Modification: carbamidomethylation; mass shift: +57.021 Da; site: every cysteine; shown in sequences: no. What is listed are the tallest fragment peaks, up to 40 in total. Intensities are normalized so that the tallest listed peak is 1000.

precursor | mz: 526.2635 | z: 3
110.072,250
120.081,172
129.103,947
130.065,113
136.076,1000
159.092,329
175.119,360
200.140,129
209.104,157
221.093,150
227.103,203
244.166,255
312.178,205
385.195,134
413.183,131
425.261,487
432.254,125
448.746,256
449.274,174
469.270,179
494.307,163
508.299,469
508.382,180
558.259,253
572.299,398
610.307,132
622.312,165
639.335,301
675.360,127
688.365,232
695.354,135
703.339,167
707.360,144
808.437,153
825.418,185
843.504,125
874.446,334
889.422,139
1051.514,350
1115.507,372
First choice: YGIKPEWMM[Oxidation]IHR
Est. probability: 95%
Theoretical neutral mass: 1575.7690 Da
Error: -0.2 ppm
Backbone bonds with an ion: 10 of 11
Residues whose order the peaks leave open: P5-E6
Fragment matches: 136.076 -> Y immonium | 425.261 -> y3 | 508.299 -> y4-64 | 572.299 -> y4 | 1115.507 -> y8 | 175.119 -> y1 | 1051.514 -> y8-64 | 874.446 -> b7 | 159.092 -> W immonium | 639.335 -> y5-64 | 558.259 -> y8^2+ | 110.072 -> H immonium | 688.365 -> b6 | 312.178 -> y2 | 227.103 -> int PE | 825.418 -> y6-64 | 703.339 -> y5 | 622.312 -> y9^2+ | 221.093 -> b2 | 707.360 -> y11^2+ | 889.422 -> y6 | 413.183 -> int PEW | 675.360 -> y11-64^2+

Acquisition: Species: Homo sapiens. Experimental condition: strain: U2OS; treatment: hydroxyurea; time: 24 h; extract: His10-SUMO-2 conjugate purification (denaturing). Cleavage enzyme: trypsin. Peptide fragmentation: HCD.